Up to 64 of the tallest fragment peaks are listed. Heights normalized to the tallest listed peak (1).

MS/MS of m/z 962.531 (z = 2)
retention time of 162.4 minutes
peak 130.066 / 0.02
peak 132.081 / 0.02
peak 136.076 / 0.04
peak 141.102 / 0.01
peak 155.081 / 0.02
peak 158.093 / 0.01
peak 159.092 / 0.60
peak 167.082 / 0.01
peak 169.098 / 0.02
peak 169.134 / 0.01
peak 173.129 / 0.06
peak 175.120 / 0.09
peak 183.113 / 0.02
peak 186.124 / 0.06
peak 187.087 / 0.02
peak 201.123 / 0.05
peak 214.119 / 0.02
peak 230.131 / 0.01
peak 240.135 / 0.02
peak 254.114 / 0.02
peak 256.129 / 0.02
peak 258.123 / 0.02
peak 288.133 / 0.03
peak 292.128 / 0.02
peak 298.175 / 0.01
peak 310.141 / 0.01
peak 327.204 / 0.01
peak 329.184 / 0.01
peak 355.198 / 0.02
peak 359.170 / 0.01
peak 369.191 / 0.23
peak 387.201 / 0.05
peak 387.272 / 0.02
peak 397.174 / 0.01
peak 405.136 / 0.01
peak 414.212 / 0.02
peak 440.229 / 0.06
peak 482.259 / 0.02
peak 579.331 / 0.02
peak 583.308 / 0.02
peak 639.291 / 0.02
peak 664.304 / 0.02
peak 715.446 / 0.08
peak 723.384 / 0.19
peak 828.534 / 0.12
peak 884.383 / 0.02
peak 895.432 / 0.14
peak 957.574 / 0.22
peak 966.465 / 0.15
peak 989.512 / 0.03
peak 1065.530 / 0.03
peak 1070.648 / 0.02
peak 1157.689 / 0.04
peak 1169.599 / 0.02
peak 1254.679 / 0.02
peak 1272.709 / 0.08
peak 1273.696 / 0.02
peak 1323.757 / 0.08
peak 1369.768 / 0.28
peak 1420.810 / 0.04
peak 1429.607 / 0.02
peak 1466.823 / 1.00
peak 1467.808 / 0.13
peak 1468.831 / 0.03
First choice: VTWAPPS(+27.99)SIELTNLLVR
Probability: 0.85
Calculated mass: 1923.0466 Da
Intensity explained: 70%
Bonds covered: 12 of 16
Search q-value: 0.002
Observed mass: 1923.047 Da
Order taken from the database: V1-T2, T12-L14, L15-V16
Matched peaks:
141.10	internal AP-CO
158.09	y1-NH3
159.09	immonium W
169.10	internal AP
173.13	a2
175.12	y1
183.11	b2-H2O
201.12	b2
230.13	internal WA-CO
258.12	internal WA
288.13	internal TW
292.13	internal PPS(+27.99)-H2O
310.14	internal PPS(+27.99)
329.18	internal LTN
359.17	internal TWA
369.19	b3-H2O
387.20	b3
387.27	y3
397.17	internal PPS(+27.99)S
440.23	b4-H2O
715.45	y6
828.53	y7
957.57	y8
1070.65	y9
1157.69	y10
1272.71	y11
1369.77	y12
1466.82	y13

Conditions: Proteins were digested with trypsin. Acquired on Q Exactive HF.